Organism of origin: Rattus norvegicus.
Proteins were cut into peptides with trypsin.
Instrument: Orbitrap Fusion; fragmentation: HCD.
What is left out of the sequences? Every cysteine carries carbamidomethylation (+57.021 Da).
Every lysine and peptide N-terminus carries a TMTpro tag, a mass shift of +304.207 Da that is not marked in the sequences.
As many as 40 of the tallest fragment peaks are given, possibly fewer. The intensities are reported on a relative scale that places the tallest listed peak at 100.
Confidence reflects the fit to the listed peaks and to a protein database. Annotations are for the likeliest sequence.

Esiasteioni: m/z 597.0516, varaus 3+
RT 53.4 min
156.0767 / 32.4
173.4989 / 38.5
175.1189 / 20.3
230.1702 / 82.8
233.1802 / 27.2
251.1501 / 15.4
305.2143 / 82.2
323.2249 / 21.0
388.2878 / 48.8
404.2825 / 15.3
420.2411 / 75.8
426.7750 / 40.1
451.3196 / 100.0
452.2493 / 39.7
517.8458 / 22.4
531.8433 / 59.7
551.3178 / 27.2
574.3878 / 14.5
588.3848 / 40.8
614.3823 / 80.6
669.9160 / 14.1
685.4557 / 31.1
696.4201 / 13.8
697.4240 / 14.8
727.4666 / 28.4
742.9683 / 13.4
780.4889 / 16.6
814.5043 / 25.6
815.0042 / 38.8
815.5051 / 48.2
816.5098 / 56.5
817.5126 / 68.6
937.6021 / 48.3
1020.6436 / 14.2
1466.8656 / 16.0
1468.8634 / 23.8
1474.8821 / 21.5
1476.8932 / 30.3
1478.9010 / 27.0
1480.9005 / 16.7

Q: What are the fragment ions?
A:
| m/z | ion |
|---|---|
| 451.3196 | y1 |
| 305.2143 | whole tag |
| 614.3823 | y2 |
| 420.2411 | b1 |
| 531.8433 | b4++ |
| 937.6021 | y5 |
| 588.3848 | b5++ |
| 426.7750 | b2++ |
| 685.4557 | y6++ |
| 727.4666 | y3 |
| 669.9160 | b6++ |

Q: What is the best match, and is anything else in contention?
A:
- DKPLIYK: firm, 99%

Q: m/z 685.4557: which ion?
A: That peak, m/z 685.4557, is y6++: the last 6 residues (KPLIYK), charge 2+.

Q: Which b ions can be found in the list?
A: b1, b2, b4, b5 and b6.

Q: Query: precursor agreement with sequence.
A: Using the theoretical m/z of 597.0516, one obtains an error of -0.1 ppm.